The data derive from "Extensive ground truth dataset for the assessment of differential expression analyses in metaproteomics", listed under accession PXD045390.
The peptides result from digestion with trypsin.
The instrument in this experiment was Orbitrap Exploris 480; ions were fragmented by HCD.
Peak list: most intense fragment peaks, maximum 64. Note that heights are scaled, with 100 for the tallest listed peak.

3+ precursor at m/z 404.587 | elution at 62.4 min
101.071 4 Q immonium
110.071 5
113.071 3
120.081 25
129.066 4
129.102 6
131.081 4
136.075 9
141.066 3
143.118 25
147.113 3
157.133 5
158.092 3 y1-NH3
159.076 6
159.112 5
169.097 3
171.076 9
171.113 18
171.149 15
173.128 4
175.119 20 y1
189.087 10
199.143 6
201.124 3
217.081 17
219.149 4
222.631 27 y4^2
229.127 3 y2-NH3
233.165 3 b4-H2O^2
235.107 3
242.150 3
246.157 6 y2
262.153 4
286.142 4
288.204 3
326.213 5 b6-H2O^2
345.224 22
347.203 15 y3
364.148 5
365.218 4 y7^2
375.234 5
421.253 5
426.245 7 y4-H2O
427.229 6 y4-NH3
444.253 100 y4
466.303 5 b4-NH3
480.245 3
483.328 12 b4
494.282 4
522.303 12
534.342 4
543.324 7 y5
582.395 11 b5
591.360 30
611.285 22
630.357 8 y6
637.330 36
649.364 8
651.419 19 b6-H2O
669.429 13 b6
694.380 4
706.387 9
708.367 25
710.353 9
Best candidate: KLLQVSVPTAR
Confidence: 0.99
Modifications: none | Monoisotopic mass: 1210.7398 Da | Share of listed intensity explained: 41% | Bonds covered: 7 of 10 | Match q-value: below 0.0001 | Residues the ladder does not order: K1-Q4